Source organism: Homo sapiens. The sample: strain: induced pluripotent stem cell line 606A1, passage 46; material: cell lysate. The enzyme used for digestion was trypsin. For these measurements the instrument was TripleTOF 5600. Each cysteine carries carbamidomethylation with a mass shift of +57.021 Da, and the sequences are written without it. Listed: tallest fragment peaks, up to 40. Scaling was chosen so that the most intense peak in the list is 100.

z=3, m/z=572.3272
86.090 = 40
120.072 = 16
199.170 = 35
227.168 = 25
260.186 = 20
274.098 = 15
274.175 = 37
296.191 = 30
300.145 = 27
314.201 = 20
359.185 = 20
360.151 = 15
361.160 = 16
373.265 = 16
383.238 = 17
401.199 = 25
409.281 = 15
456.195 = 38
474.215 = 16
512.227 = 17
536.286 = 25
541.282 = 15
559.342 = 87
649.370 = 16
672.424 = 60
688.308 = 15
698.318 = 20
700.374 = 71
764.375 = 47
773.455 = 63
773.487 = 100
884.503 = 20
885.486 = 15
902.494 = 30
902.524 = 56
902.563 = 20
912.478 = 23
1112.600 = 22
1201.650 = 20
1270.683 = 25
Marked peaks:
| m/z | ion |
|---|---|
| 559.342 | y5 |
| 672.424 | y6 |
| 773.487 | y7 |
| 902.524 | y8 |
| 1201.650 | y11 |
| 314.201 | b3 |
| 700.374 | b7 |
| 884.503 | y8-H2O |
| 885.486 | y8-NH3 |
| 1112.600 | y10-H2O |
| 1270.683 | y12-H2O |
| 296.191 | b3-H2O |
| 409.281 | b4-H2O |
| 401.199 | internal ETIG |
Top candidate: ILSISADIETIGEILK [probable]
Modified residues: none; Molecular formula: C77H135N17O26; Mass error: -9.7 ppm; Share of listed intensity explained: 47%; Bonds covered: 7 of 15; Measured neutral mass: 1713.960 Da